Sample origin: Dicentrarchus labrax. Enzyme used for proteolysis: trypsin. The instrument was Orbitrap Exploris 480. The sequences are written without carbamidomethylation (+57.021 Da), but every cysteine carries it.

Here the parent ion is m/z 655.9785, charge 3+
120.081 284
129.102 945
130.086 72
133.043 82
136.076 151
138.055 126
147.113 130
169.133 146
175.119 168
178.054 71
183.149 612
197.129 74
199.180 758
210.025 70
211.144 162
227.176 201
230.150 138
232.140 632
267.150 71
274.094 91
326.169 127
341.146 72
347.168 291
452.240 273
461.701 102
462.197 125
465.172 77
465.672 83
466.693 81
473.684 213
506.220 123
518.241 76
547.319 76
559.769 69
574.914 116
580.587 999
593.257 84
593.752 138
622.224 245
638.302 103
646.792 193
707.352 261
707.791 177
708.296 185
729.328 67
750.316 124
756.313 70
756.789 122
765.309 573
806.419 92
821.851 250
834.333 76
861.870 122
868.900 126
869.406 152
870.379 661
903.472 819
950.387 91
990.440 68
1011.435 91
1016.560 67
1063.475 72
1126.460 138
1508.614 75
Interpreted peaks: 175.119 y1+, 232.140 y2+, 347.168 y3+, 462.197 y4+, 622.224 y5+, 750.316 y6+, 1011.435 y8+, 506.220 y8++, 1126.460 y9+, 707.791 y11++, 765.309 y12++, 821.851 y13++, 870.379 y14++, 580.587 y14+++, 227.176 b2+, 756.789 y12-NH3++, 861.870 y14-NH3++, 199.180 a2+, 326.169 internal-PID, 729.328 internal-PIDCKD, 120.081 immonium F, 133.043 immonium C(cam), 708.296 y11++ M+1
Best candidate: LLPIDCKDNFKCDN(+0.98)GR [very high]
Modifications: deamidation on N14 | Formula: C82H132N24O28S2 | Precursor mass error: +2.7 ppm | Matched intensity: 50% | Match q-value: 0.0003 | Protein: Complement component 6, duplicate 2 (LOC127370008, A0A8C4NZE6) | Protein's organism: Dicentrarchus labrax | Observed mass: 1964.914 Da | Residues whose order the peaks leave open: C6-K7, N9-F10